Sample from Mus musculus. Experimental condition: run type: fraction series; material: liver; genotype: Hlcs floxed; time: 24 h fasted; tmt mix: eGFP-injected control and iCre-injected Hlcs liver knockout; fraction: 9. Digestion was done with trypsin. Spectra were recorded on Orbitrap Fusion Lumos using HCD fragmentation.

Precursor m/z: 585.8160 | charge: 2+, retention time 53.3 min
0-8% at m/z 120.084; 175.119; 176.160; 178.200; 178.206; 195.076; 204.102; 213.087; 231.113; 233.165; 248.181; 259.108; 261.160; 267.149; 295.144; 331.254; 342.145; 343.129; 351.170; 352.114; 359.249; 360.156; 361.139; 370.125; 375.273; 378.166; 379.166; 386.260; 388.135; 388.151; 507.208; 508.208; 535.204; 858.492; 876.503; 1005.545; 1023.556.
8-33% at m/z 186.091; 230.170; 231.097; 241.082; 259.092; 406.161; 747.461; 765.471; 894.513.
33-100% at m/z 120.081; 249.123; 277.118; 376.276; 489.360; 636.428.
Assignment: FEEEFIK(+229.16) (0.99)
Modifications: a TMT 6/10/11-plex tag on K7
Calculated mass: 1169.6171 Da
Explained intensity: 91%
Bonds covered: 6 of 6
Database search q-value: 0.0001
Source protein: Sorting nexin-9 (Snx9, Q91VH2)
Residues: 319-325
Taxon: Mus musculus
Observed mass: 1169.617 Da
Order not fixed by the main ion series: none
Annotated peaks: 376.276 [y1 +K(+229.16)], 489.360 [y2 +I], 636.428 [y3 +F], 765.471 [y4 +E], 894.513 [y5 +E], 1023.556 [y6 +E], 277.118 [b2 +FE], 406.161 [b3 +E], 535.204 [b4 +E], 359.249 [y1-NH3], 747.461 [y4-H2O], 876.503 [y5-H2O], 1005.545 [y6-H2O], 259.108 [b2-H2O], 388.151 [b3-H2O], 249.123 [a2], 378.166 [a3], 507.208 [a4], 231.097 [internal EE-CO], 233.165 [internal FI-CO], 241.082 [internal EE-H2O], 259.092 [internal EE], 261.160 [internal FI], 370.125 [internal EEE-H2O], 388.135 [internal EEE], 120.081 [immonium F], 230.170 [cleaved tag]